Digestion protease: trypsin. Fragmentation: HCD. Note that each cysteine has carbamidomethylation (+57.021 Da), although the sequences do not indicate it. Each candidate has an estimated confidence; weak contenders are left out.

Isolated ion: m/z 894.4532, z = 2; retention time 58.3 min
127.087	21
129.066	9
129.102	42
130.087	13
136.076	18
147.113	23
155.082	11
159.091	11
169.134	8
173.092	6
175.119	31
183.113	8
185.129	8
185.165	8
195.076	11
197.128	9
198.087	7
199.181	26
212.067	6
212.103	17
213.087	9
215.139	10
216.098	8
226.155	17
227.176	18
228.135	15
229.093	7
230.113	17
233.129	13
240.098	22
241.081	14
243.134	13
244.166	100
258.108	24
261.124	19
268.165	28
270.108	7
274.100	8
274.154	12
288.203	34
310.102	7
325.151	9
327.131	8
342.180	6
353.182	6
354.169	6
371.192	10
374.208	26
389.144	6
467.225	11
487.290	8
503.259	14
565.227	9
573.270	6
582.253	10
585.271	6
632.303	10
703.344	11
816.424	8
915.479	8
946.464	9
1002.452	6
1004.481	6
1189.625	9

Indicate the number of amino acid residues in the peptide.
15 residues.

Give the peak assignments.
y1-H2O 129.10, y1-NH3 130.09, imm Y 136.08, y1 147.11, imm W 159.09, y2-H2O 226.16, a2 230.11, b2-H2O 240.10, b2-NH3 241.08, y2 244.17, b2 258.11, int LNN 342.18, b3-H2O 353.18, b3-NH3 354.17, b3 371.19, int PYL 374.21, int SWD 389.14, b4-H2O 467.23, int PYLL 487.29, b5-NH3 582.25, y5 632.30, y6 703.34, y7 816.42, y10 1189.63

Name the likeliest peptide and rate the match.
QELNNPYLLASWDPK (confidence 0.99)

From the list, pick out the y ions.
y1, y2, y5, y6, y7 and y10.

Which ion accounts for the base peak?
The ion observed at m/z 244.166 is y2. It represents the last 2 residues (PK), charge 1+.

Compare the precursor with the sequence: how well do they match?
The error is +1.6 ppm, given a calculated m/z of 894.4518.

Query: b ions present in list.
b2 and b3.